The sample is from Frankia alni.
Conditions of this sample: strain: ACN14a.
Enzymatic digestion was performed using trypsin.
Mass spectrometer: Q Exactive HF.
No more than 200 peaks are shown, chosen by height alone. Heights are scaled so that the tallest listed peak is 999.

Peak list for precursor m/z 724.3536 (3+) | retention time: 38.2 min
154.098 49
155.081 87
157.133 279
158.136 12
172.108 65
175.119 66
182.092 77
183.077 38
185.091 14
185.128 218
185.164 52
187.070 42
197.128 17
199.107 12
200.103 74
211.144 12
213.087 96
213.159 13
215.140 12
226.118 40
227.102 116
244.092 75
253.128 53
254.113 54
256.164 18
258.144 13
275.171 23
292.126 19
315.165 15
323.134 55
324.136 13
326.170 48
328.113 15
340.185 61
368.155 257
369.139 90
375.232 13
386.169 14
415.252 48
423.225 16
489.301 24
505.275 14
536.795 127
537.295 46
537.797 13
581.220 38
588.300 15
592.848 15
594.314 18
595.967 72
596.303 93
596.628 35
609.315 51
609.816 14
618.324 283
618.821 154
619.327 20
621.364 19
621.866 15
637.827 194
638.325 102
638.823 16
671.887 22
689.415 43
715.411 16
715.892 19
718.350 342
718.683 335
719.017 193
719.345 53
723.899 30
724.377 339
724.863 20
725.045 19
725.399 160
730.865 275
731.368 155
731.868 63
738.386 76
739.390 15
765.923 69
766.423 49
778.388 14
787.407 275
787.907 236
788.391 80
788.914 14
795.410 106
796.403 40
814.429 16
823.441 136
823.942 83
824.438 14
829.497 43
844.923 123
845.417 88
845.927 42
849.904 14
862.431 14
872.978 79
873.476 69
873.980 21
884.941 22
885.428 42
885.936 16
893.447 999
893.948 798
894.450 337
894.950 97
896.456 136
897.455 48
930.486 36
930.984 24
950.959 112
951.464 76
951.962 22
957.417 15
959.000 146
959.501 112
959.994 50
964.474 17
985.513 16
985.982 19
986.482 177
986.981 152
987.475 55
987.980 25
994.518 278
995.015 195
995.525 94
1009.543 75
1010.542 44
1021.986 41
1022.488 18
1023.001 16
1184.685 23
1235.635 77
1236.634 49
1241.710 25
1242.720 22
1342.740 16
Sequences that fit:
#1 QAADPDLWSDQDRAQVVTR | 99%
Modifications: none | Matched intensity: 56% | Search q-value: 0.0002 | Taxon: Frankia alni | Order taken from the database: Q11-D12, R13-V16, V17-T18
Matched peaks: a2 = 172.108, y1 = 175.119, b2-18 = 182.092, b2-17 = 183.077, int(DP-28) = 185.091, int(AD) = 187.070, b2 = 200.103, int(DP) = 213.087, int(DQ) = 244.092, b3-18 = 253.128, b3-17 = 254.113, int(PDL) = 326.170, int(DPD) = 328.113, b4-18 = 368.155, b4-17 = 369.139, y3 = 375.232, b4 = 386.169, y7^2 = 415.252, y9^2 = 536.795, y9^2 M+1 = 537.295, y9^2 M+2 = 537.797, b6-17 = 581.220, y10^2 = 594.314, y11^2 = 637.827, y11^2 M+1 = 638.325, y11^2 M+2 = 638.823, p-18^3 = 718.350, p-18^3 M+1 = 718.683, p-18^3 M+2 = 719.017, p-18^3 M+3 = 719.345, y12^2 = 730.865, y12^2 M+1 = 731.368, y12^2 M+2 = 731.868, y13^2 = 787.407, y13^2 M+1 = 787.907, y7 = 829.497, y14^2 = 844.923, y15-17^2 = 884.941, y15^2 = 893.447, y15^2 M+1 = 893.948, y15^2 M+2 = 894.450, y15^2 M+3 = 894.950, y16^2 = 950.959, y16^2 M+1 = 951.464, y16^2 M+2 = 951.962, y17^2 = 986.482, y17^2 M+1 = 986.981, y17^2 M+2 = 987.475, y17^2 M+3 = 987.980, y18^2 = 1021.986, y18^2 M+1 = 1022.488
Another precursor seems to contribute: IVPELTGPNSPAPR/2 at m/z 724.40, with b2 = 213.159, y7 = 738.386, y8 = 795.410, y9 = 896.456, y10 = 1009.543, y12 = 1235.635